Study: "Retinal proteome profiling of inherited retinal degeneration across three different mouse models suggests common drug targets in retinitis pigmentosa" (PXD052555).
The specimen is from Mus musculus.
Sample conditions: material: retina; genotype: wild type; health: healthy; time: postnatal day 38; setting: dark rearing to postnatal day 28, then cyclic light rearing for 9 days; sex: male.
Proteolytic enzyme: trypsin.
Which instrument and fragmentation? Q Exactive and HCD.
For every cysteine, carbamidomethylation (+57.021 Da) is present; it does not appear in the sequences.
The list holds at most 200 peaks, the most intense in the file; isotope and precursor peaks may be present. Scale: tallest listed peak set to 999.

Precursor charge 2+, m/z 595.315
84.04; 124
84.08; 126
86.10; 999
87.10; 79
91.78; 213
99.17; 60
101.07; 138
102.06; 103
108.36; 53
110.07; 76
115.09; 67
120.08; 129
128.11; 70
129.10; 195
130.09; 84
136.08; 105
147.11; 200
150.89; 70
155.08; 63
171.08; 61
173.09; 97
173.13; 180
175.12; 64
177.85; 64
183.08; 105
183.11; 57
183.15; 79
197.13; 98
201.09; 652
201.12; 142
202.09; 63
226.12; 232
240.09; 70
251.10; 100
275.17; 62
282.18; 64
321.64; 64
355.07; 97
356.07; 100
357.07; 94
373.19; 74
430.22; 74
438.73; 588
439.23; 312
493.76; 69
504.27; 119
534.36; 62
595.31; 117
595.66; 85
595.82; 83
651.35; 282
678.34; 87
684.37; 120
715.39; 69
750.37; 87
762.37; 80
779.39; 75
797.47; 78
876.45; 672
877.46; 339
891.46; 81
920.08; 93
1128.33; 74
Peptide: EAIPQFSAAQK
Certainty: 99%
PTMs: none | Chemical formula: C53H84N14O17 | Explained intensity: 67% | Backbone bonds with an ion: 7 of 10 | Protein: Protein tweety homolog 1 (Ttyh1, Q9D3A9) | Protein's organism: Mus musculus | Precursor neutral mass: 1188.615 Da
Matched peaks: 147.11 -> y1 +K, 275.17 -> y2 +Q, 504.27 -> y5 +SAA, 651.35 -> y6 +F, 779.39 -> y7 +Q, 876.45 -> y8 +P, 438.73 -> y8++, 201.09 -> b2 +EA, 129.10 -> y1-H2O, 130.09 -> y1-NH3, 762.37 -> y7-NH3, 430.22 -> y8-NH3++, 183.08 -> b2-H2O, 102.06 -> a1, 173.09 -> a2, 595.31 -> p++, 226.12 -> int. PQ, 282.18 -> int. AIP, 373.19 -> int. PQF, 84.04 -> imm. E-H2O, 84.08 -> imm. K-NH3, 86.10 -> imm. L/I, 101.07 -> imm. Q, 120.08 -> imm. F, 87.10 -> imm. L/I M+1, 202.09 -> b2 M+1, 439.23 -> y8++ M+1, 877.46 -> y8 M+1